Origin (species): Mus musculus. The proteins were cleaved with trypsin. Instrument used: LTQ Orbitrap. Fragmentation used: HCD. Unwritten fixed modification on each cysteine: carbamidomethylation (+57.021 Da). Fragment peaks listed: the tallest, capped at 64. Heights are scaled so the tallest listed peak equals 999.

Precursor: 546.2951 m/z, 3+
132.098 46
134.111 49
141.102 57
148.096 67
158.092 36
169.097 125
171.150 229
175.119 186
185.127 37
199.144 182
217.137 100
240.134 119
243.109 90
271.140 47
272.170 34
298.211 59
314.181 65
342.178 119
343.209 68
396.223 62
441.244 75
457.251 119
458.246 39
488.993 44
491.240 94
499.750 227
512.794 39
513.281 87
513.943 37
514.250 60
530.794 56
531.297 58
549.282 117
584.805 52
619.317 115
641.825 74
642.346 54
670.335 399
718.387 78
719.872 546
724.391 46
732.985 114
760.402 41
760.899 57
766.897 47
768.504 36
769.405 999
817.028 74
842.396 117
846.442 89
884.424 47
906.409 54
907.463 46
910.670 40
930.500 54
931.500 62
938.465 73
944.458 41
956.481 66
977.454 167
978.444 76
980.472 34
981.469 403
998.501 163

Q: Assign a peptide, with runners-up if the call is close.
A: (me2)-AVVGNAVPCGARPGGAR
Chance of being right: 90%

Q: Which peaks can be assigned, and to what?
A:
769.405	y16++
719.872	y15++
981.469	y10-NH3
670.335	y14++
171.150	a2
499.750	y10++
175.119	y1
199.144	b2
998.501	y10
342.178	internal VGNA
457.251	y5
549.282	y11++
491.240	y10-NH3++
243.109	internal GNA
641.825	y13++
298.211	b3
760.899	y16-NH3++
584.805	y12++
271.140	internal VGN
884.424	y9-NH3
724.391	y8-NH3
158.092	y1-NH3